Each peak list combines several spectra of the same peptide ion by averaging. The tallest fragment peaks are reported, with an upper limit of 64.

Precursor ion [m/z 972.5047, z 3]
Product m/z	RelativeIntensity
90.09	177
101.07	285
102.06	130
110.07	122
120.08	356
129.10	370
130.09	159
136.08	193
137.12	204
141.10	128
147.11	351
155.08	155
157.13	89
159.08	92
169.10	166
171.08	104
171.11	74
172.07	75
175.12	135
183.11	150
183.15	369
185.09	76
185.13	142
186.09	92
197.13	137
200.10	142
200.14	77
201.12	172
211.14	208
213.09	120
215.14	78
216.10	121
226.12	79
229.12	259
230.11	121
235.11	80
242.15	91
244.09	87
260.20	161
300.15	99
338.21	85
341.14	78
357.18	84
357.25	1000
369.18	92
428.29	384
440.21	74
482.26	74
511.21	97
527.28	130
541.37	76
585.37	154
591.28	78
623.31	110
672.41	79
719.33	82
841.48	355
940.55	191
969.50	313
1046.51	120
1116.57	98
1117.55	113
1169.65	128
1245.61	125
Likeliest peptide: LDANLKDFEAQLASTETQVGNELAPLK, 0.99
Modified residues: none
Formula: C127H207N33O45
Monoisotopic mass: 2914.4924 Da
Bonds covered: 14 of 26
Protein: High-affinity zinc uptake system protein ZnuA (znuA, P39172)
Location: 173-199
Fragment matches: Q immonium 101.07 | E immonium 102.06 | F immonium 120.08 | y1-H2O 129.10 | y1-NH3 130.09 | internal-AP-CO 141.10 | y1 147.11 | internal-LA-CO 157.13 | internal-AS 159.08 | internal-AP 169.10 | internal-GN 172.07 | internal-PL-CO 183.15 | internal-LA 185.13 | internal-AN 186.09 | internal-AQ 200.10 | a2 201.12 | internal-PL 211.14 | internal-NE-CO 216.10 | b2 229.12 | internal-TQ 230.11 | internal-QL 242.15 | internal-NE 244.09 | y2 260.20 | b3 300.15 | internal-NEL 357.18 | y3 357.25 | y4 428.29 | b5 527.28 | y5 541.37 | b11(2+) 623.31 | y8 841.48 | y9 940.55 | b9 1046.51 | b10 1117.55 | y11 1169.65 | b11 1245.61

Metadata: The sample derives from Escherichia coli. How were the ions fragmented? By HCD.